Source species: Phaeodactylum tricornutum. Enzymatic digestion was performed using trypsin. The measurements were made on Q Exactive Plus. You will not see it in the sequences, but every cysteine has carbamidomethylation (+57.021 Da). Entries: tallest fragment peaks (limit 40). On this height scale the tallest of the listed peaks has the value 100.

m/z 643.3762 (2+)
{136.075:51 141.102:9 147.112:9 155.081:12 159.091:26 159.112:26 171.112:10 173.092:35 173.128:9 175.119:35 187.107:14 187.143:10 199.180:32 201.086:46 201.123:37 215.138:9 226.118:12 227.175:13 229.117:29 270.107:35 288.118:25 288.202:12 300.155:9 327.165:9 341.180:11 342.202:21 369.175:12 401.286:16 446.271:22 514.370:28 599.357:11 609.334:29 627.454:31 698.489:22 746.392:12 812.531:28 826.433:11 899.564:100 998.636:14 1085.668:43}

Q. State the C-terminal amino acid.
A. Arginine (R).

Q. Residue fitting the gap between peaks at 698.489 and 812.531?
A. A gap of 114.042 fits asparagine (N), residue mass 114.043.

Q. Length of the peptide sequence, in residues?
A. Residues: 12.

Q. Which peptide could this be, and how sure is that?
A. AESVSNAIIILR
Confidence: firm

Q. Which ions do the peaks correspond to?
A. 159.11 is int(SV-CO), 173.09 is a2, 175.12 is y1, 187.11 is int(SV), 199.18 is int(II-CO), 201.09 is b2, 227.18 is int(II), 270.11 is b3-H2O, 288.12 is b3, 288.20 is y2, 369.18 is b4-H2O, 401.29 is y3, 514.37 is y4, 627.45 is y5, 698.49 is y6, 812.53 is y7, 899.56 is y8, 998.64 is y9, 1085.67 is y10

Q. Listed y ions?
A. y1, y2, y3, y4, y5, y6, y7, y8, y9 and y10.

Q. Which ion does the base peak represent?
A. The peak at m/z 899.564 comes from y8, that is, the last 8 residues (SNAIIILR), charge 1+.